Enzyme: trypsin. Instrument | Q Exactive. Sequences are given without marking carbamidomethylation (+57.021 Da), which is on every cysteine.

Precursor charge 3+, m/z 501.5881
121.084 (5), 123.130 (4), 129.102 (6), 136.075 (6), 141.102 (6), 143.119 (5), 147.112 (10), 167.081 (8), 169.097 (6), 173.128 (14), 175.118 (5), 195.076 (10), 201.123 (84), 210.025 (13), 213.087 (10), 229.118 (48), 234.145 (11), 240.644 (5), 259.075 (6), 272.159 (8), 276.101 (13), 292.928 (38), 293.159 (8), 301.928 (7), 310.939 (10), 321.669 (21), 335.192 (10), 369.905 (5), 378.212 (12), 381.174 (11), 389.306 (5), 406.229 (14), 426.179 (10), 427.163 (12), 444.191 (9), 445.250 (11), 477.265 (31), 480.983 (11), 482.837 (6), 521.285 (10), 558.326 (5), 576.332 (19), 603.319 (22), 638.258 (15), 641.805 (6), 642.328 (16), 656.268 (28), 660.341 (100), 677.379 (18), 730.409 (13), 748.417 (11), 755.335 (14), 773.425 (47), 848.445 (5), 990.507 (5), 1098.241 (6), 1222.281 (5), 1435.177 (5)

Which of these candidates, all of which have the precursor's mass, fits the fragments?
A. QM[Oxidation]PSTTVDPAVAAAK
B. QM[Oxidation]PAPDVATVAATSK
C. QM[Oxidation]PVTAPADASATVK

Answer: B

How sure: almost certain
Fragment assignments: 477.27 (y(5)); 656.27 (b(6)); 576.33 (y(6)); 677.38 (y(7)); 638.26 (b(6)-H2O); 406.23 (y(4)); 755.34 (b(7)); 276.10 (b(2)); 730.41 (y(8)-H2O); 427.16 (b(4)-NH3); 381.17 (internal PAPD); 234.15 (y(2)); 748.42 (y(8)); 147.11 (y(1)); 521.29 (y(11)-H2O++); 426.18 (b(4)-H2O); 335.19 (y(3)); 444.19 (b(4)); 272.16 (internal VAT); 129.10 (y(1)-H2O); 259.08 (b(2)-NH3); 558.33 (y(6)-H2O)